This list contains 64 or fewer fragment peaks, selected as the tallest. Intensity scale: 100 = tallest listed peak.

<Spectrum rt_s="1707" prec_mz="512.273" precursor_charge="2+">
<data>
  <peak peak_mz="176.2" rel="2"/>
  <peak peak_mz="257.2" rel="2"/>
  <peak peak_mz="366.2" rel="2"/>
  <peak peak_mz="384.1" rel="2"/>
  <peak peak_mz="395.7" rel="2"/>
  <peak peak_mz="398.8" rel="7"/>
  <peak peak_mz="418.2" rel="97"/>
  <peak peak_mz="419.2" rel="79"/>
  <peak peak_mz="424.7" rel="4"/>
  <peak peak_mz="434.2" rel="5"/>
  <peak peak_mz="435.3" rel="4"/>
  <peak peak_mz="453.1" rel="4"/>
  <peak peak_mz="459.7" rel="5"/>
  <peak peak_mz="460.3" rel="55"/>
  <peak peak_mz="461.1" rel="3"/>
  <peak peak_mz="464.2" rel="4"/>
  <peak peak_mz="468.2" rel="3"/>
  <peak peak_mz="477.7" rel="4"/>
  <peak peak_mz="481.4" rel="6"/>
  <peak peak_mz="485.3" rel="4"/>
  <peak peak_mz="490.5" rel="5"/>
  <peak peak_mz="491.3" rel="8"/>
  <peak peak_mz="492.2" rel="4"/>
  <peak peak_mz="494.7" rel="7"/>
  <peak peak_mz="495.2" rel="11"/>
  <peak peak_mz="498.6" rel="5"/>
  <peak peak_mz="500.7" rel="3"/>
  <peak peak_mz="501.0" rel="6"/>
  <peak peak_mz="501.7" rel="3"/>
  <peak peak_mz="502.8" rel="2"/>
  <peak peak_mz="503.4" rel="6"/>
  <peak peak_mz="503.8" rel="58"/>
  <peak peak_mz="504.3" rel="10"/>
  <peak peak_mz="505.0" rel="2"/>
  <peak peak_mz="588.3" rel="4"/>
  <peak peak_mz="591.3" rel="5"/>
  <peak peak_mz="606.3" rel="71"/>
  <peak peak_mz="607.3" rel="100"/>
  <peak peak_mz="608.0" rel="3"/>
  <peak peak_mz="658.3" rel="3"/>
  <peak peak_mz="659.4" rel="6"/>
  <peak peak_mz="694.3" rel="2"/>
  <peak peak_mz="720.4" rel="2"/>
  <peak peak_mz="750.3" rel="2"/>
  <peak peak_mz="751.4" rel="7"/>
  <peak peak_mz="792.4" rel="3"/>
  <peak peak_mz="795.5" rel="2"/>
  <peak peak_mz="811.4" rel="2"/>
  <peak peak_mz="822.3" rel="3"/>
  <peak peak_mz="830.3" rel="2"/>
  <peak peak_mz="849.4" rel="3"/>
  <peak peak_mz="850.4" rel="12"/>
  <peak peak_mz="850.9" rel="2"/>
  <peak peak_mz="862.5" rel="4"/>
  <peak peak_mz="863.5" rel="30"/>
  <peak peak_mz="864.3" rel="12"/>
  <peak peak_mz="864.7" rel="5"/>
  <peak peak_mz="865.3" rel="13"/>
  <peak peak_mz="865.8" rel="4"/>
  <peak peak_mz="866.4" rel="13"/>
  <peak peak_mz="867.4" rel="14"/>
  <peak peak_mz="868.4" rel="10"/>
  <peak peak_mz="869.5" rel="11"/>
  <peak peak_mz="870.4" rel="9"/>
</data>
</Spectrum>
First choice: (+304.21)-EGDSGVR, fairly confident
Modified residues: a TMTpro tag on the N-terminus
Elemental formula: C35[13C]7H71N11[15N]2O16
Theoretical neutral mass: 1022.5317 Da
Backbone bonds with an ion: 5 of 6
Precursor neutral mass: 1022.531 Da
Residues whose order the peaks leave open: S4-G5
Peaks accounted for: 418.2 y4+ | 606.3 b3+ | 491.3 b2+ | 434.2 b1+ | 588.3 b3-H2O+ | 849.4 b6+ | 750.3 b5+ | 257.2 y2-NH3+

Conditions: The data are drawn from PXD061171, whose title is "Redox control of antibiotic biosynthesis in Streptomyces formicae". The sample was obtained from Streptomyces formicae. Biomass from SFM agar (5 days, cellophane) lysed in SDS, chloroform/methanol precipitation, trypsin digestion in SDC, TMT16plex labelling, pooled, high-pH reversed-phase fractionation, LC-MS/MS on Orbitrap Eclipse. Recorded for this sample: material: whole-cell biomass; medium: SFM agar; time: 5 days growth. Digested with trypsin. Instrument: Orbitrap Eclipse; fragmentation: CID. Expect fragment mass errors of up to 0.5 m/z.